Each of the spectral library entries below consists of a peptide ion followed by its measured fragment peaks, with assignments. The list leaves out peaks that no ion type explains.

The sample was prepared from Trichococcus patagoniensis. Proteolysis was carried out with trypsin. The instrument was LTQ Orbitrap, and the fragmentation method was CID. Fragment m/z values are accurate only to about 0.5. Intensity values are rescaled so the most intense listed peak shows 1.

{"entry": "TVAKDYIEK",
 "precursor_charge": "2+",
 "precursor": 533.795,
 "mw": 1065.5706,
 "masses": [173.15,200.79,276.18,433.66,515.26,516.13,524.66,552.10,667.11,678.16,791.32,795.29,866.28,867.32,920.22,921.17],
 "heights": [0.08,0.15,0.09,0.41,0.15,0.03,0.23,0.08,0.18,0.03,0.04,0.08,1.00,0.06,0.08,0.03],
 "ion": ["a2","b2","y2","y7²⁺","b5","b5 M+1","parent-H2O²⁺","y4","y5","b6","b7","y6","y7","y7 M+1","b8","b8 M+1"]}
Estimated confidence: firm

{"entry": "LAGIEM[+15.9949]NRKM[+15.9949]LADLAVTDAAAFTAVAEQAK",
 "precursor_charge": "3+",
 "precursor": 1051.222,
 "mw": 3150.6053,
 "masses": [546.11,738.68,794.96,880.12,921.36,930.22,964.29,987.67,1023.52,1035.32,1036.35,1094.60,1168.26,1219.01,1253.89,1292.40,1338.99,1393.51,1394.44,1676.69],
 "heights": [0.21,0.58,0.43,0.44,0.15,0.36,0.48,0.77,1.00,0.52,0.26,0.74,0.49,0.21,0.23,0.52,0.91,0.31,0.22,0.32],
 "ion": ["y5","b13²⁺","b14²⁺","b16²⁺","b17-H2O²⁺","b17²⁺","y9","b18²⁺","b19²⁺","y10","y10 M+1","b21²⁺","b22²⁺","b23²⁺","b24²⁺","y13","b26²⁺","y14","y14 M+1","y17"]}
Estimated confidence: firm